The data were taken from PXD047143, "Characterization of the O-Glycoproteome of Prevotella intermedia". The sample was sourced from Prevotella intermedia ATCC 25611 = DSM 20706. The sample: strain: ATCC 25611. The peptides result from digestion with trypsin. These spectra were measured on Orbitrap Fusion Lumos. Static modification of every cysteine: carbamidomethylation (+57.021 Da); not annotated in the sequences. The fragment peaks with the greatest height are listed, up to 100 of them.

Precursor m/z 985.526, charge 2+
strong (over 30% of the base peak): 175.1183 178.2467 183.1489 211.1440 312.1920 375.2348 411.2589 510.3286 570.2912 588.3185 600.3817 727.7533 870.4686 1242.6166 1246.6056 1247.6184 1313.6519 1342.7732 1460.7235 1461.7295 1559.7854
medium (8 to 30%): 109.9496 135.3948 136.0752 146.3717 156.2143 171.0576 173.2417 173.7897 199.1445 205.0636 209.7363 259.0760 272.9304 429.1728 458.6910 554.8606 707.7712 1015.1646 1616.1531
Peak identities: 175.1183 y1 +R, 600.3817 y6, 1242.6166 y14, 1313.6519 y15 +A, 1460.7235 y16 +F, 1559.7854 y17 +V, 312.1920 b3 +TPI, 411.2589 b4 +V, 510.3286 b5 +V, 1461.7295 y16 M+1
Best match: TPIVVFAGAGNNGGDALAVAR
How sure: probable, 90%
Also possible: none close
Modifications: none; Calculated mass: 1969.0381 Da; Explained intensity: 38%; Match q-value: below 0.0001; Stretches of unproven order: T1-I3, G8-D15, A16-A20